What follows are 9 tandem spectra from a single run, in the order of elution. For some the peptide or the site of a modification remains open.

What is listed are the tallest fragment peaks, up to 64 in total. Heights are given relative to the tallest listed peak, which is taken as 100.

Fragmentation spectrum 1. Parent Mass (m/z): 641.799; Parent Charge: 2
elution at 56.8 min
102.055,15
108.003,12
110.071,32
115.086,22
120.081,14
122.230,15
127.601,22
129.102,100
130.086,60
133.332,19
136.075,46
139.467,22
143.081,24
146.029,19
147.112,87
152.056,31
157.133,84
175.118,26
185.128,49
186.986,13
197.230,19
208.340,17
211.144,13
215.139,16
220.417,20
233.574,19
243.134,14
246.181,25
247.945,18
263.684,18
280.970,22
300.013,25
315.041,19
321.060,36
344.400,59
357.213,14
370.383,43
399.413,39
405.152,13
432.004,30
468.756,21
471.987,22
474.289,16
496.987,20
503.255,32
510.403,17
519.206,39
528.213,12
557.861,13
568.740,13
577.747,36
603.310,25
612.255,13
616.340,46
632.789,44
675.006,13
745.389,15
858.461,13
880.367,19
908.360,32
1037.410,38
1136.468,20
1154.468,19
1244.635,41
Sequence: ALEEAGAEVEVK, carrying a potassium ion in place of a proton (+37.956 Da) at an undetermined site [40%]
Assignments: y1+ 147.112; y2+ 246.181; y4+ 474.289; b2+ 185.128; b9+ 908.360; b10+ 1037.410; b11+ 1136.468; y1-H2O+ 129.102; y1-NH3+ 130.086; y3-H2O+ 357.213; a2+ 157.133; p-H2O++ 632.789; immonium E 102.055

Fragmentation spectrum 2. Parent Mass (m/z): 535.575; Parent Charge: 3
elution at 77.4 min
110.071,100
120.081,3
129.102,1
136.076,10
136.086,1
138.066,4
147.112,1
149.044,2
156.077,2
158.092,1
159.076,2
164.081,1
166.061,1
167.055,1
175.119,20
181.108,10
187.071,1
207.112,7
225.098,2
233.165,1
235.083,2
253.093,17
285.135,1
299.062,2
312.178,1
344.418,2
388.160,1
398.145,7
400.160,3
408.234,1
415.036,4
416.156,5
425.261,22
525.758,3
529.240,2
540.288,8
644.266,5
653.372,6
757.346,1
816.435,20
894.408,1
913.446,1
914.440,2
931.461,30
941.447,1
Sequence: AYEDAETVTGVINGK and a calcium ion in place of two protons (+37.947 Da), position not fixed by the fragments [30%]
Assignments: y1+ 147.112; y1-H2O+ 129.102; a2+ 207.112; immonium Y 136.076

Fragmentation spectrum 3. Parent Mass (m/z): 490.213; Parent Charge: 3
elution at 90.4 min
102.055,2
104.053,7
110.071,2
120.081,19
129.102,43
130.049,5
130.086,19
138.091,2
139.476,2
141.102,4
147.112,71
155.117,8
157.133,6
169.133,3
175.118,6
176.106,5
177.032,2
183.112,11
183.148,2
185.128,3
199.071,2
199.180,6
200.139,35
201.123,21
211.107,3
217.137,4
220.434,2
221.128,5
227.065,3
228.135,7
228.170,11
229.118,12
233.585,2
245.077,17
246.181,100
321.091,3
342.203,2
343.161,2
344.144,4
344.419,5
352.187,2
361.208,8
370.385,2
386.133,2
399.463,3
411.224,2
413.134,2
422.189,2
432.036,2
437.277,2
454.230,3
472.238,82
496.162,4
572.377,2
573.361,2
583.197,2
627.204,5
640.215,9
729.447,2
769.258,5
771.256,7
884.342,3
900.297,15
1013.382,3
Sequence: NLDLIMGC(gsh)ER [40%]
Assignments: y1+ 175.118; y4+ 769.258; y5+ 900.297; y6+ 1013.382; b2+ 228.135; b3+ 343.161; b2-NH3+ 211.107; a2+ 200.139; immonium E 102.055; immonium M 104.053

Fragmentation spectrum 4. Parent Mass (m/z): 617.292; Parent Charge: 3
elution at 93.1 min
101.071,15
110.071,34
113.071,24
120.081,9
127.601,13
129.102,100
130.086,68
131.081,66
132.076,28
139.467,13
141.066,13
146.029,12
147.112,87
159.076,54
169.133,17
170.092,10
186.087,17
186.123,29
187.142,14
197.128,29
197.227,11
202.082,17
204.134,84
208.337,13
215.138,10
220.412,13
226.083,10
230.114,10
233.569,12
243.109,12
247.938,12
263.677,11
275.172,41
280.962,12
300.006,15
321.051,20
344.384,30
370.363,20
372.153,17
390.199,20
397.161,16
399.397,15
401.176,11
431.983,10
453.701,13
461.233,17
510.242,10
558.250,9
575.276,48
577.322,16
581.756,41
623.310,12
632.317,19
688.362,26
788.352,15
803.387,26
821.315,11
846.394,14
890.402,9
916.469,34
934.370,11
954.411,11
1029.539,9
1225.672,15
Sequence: ASNQGEPVILDINADAGK and a calcium ion in place of two protons (+37.947 Da), position not fixed by the fragments [90%]
Assignments: y1+ 147.112; y2+ 204.134; y3+ 275.172; y4+ 390.199; y5+ 461.233; y6+ 575.276; y7+ 688.362; y8+ 803.387; y9+ 916.469; y12+ 1225.672; y16++ 846.394; b2+ 159.076; b4+ 401.176; b8+ 821.315; y1-H2O+ 129.102; y1-NH3+ 130.086; y2-H2O+ 186.123; y6-NH3+ 558.250; b2-H2O+ 141.066; a2+ 131.081; internal-PV-CO 169.133; internal-QG 186.087; internal-PV 197.128; internal-SN 202.082; internal-NQ 243.109; internal-NADA 372.153; immonium Q 101.071

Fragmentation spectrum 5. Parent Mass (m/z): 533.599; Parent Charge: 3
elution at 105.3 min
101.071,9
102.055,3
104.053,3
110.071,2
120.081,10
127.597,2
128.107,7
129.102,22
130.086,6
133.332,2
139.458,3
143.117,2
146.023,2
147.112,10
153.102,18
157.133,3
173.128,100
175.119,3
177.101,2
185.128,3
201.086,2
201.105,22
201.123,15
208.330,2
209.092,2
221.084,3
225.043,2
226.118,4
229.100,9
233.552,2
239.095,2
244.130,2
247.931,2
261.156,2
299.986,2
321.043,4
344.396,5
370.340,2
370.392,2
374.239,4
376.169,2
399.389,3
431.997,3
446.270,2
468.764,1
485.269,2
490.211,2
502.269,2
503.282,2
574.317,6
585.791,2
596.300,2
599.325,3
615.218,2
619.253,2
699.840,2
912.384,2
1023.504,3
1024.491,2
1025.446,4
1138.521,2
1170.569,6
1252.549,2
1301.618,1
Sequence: TVPMFNEALAELNK plus a sodium ion in place of a proton (+21.982 Da), site not determined [90%]
Assignments: y1+ 147.112; y2+ 261.156; y3+ 374.239; y4+ 503.282; y5+ 574.317; y9+ 1023.504; y10+ 1170.569; y10++ 585.791; y11+ 1301.618; y12++ 699.840; b2+ 201.123; b8+ 912.384; y1-H2O+ 129.102; y1-NH3+ 130.086; y2-NH3+ 244.130; y4-H2O+ 485.269; a2+ 173.128; internal-AL-CO 157.133; internal-AL 185.128; internal-AE 201.086; internal-PM-CO 201.105; internal-PM 229.100; internal-PMF 376.169; internal-PMFN 490.211; immonium E 102.055; immonium M 104.053; immonium F 120.081

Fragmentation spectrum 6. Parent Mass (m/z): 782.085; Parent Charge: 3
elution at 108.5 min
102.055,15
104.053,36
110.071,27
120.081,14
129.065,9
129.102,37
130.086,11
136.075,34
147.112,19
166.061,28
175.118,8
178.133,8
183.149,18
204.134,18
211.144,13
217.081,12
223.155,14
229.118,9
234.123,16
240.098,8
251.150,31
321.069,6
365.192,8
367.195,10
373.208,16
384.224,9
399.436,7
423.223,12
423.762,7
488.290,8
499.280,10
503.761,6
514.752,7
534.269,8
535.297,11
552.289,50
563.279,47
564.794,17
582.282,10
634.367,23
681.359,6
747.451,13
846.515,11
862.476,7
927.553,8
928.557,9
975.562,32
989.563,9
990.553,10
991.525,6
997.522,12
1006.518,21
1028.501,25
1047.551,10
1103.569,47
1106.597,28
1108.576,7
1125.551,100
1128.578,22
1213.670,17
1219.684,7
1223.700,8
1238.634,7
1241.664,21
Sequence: LHNGLVIVEMLPPIDVSQYGK + a sodium ion in place of a proton (+21.982 Da) (site open) [90%]
Assignments: y1+ 147.112; y2+ 204.134; y3+ 367.195; y5+ 582.282; y6+ 681.359; y9+ 1028.501; y9++ 514.752; y10+ 1125.551; y10++ 563.279; y11+ 1238.634; y19++ 1047.551; b2+ 251.150; b3+ 365.192; b5+ 535.297; b6+ 634.367; b7+ 747.451; b8+ 846.515; b8++ 423.762; b9+ 975.562; b9++ 488.290; b10+ 1106.597; b11+ 1219.684; y1-H2O+ 129.102; y1-NH3+ 130.086; a2+ 223.155; internal-LP-CO 183.149; internal-LP 211.144; internal-VE 229.118; internal-NGLV 384.224; immonium E 102.055; immonium M 104.053; immonium H 110.071; immonium Y 136.075

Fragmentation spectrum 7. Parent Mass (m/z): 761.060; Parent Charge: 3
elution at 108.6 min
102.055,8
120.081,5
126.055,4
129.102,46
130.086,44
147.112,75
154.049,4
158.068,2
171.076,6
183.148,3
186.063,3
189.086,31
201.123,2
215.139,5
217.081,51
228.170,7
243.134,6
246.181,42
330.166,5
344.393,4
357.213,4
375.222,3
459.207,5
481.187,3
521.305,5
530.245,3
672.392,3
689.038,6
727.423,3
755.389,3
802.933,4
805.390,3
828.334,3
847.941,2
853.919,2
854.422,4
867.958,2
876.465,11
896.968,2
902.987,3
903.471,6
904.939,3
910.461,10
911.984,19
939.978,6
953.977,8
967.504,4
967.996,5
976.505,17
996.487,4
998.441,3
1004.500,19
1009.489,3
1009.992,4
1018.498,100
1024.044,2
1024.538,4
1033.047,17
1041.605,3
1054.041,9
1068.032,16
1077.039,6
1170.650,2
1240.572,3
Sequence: SELEAFEVALENVRPTVEVK and a sodium ion in place of a proton (+21.982 Da), position not fixed by the fragments [90%]
Assignments: y1+ 147.112; y2+ 246.181; y3+ 375.222; y6+ 672.392; y9+ 1041.605; y9++ 521.305; y10+ 1170.650; y13++ 727.423; y14++ 802.933; y15++ 876.465; y16++ 911.984; y17++ 976.505; y18++ 1033.047; y18+++ 689.038; b2+ 217.081; b3+ 330.166; b4+ 459.207; b5+ 530.245; b7+ 828.334; b9+ 998.441; b11+ 1240.572; b14++ 805.390; b15++ 853.919; b17++ 953.977; b18++ 1018.498; b19++ 1068.032; y1-H2O+ 129.102; y1-NH3+ 130.086; y2-H2O+ 228.170; y3-H2O+ 357.213; y15-NH3++ 867.958; y16-H2O++ 902.987; y16-NH3++ 903.471; y17-H2O++ 967.504; y17-NH3++ 967.996; y18-H2O++ 1024.044; y18-NH3++ 1024.538; b18-H2O++ 1009.489; b18-NH3++ 1009.992; a2+ 189.086; p-NH3+++ 755.389; internal-TV 201.123; internal-EL-CO 215.139; internal-EL 243.134; immonium E 102.055; immonium F 120.081; b15++ isotope 854.422

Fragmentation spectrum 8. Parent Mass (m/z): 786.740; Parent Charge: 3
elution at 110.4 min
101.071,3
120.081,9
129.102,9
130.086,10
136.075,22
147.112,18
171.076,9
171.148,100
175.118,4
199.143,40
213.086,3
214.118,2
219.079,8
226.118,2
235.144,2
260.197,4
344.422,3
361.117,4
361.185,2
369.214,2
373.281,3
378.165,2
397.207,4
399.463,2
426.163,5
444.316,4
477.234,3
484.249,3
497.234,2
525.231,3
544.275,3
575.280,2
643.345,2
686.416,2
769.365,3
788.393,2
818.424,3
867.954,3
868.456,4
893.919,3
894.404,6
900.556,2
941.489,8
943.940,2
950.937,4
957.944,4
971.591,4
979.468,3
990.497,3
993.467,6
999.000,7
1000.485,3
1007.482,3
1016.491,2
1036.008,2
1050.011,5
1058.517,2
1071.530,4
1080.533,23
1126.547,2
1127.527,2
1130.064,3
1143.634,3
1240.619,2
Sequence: VVYDFVNVIQGDATLNQALIK + a calcium ion in place of two protons (+37.947 Da) (site open) [90%]
Assignments: y1+ 147.112; y2+ 260.197; y3+ 373.281; y4+ 444.316; y6+ 686.416; y8+ 900.556; y9+ 971.591; y15++ 818.424; y16++ 867.954; y17++ 941.489; y18++ 999.000; y19++ 1080.533; y20++ 1130.064; b2+ 199.143; b4+ 477.234; y1-H2O+ 129.102; y1-NH3+ 130.086; y18-NH3++ 990.497; y19-H2O++ 1071.530; a2+ 171.148; internal-VN 214.118; internal-FVN 361.185; internal-VYD 378.165; internal-YDF 426.163; internal-VYDF 525.231; immonium Q 101.071; immonium F 120.081; immonium Y 136.075; y16++ isotope 868.456

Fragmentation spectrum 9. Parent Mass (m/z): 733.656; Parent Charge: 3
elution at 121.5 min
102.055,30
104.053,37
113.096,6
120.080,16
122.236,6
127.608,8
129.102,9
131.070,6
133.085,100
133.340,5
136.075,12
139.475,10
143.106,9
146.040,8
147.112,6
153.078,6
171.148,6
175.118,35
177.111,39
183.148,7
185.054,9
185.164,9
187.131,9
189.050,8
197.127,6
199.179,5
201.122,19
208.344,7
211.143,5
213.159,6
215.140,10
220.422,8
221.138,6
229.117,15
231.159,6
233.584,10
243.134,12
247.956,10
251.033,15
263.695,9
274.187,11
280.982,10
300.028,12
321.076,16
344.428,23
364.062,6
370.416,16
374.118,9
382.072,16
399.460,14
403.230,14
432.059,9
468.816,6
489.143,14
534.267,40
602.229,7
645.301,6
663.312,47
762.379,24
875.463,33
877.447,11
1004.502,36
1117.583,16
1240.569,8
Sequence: C(diox)DMVDDEELLELVEMEVR [85%]
Assignments: y1+ 175.118; y2+ 274.187; y3+ 403.230; y4+ 534.267; y5+ 663.312; y6+ 762.379; y7+ 875.463; y8+ 1004.502; y9+ 1117.583; b2+ 251.033; b3+ 382.072; y5-H2O+ 645.301; b3-H2O+ 364.062; internal-DEE 374.118; internal-DDEE 489.143; immonium E 102.055; immonium M 104.053

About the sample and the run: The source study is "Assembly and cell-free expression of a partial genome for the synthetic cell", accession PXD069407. Sample details: material: cell-free expression reaction (PURE system); time: 16 h at 37 °C; extract: tryptic digest. Cleaved with trypsin. For these measurements the instrument was Q Exactive.